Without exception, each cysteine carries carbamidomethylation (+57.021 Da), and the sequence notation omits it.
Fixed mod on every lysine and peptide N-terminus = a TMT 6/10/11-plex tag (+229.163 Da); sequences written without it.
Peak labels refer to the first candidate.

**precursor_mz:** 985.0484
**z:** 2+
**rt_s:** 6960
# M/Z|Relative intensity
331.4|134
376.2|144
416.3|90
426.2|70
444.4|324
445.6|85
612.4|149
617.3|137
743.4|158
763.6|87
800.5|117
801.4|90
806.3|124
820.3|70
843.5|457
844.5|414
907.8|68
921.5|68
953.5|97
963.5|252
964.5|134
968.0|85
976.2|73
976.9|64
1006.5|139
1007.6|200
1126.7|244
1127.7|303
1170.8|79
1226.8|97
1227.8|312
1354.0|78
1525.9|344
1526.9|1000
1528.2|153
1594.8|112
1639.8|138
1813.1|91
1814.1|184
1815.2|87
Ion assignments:
331.4  b1+
376.2  y1+
416.3  a2+
426.2  b2-H2O+
444.4  b2+
612.4  b4+
617.3  y3+
743.4  b5+
763.6  y11++
800.5  b6+
820.3  y12++
843.5  y5+
963.5  b7+
964.5  b7+ isotope
976.2  prec-H2O++
976.9  prec-NH3++
1006.5  y6+
1126.7  b8+
1226.8  y8+
1525.9  y11+
Best match: TLPAMGYYPEQIK, probability 99%
Formula: C86[13C]8H147N17[15N]2O24S | Theoretical neutral mass: 1968.0796 Da | Precursor mass error: +1.3 ppm | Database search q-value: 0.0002 | Protein: Cobalamin synthesis protein P47K (PAPYR_6463, A0ABQ8UME8) | Protein positions: 931-943 | Protein's organism: Paratrimastix pyriformis

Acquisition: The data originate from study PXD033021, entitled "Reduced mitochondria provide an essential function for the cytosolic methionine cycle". Species sampled: Paratrimastix pyriformis. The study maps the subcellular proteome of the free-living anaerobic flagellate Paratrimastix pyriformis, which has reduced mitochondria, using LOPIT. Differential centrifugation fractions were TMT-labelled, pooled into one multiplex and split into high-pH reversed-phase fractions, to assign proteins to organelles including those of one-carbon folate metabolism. Sample conditions: material: cells; tmt channels: differential centrifugation subcellular fractions (LOPIT). The protein sample was treated with trypsin for digestion. Spectra were recorded on Orbitrap Fusion using CID fragmentation. Low-resolution MS/MS; allow 0.5 m/z on fragment masses.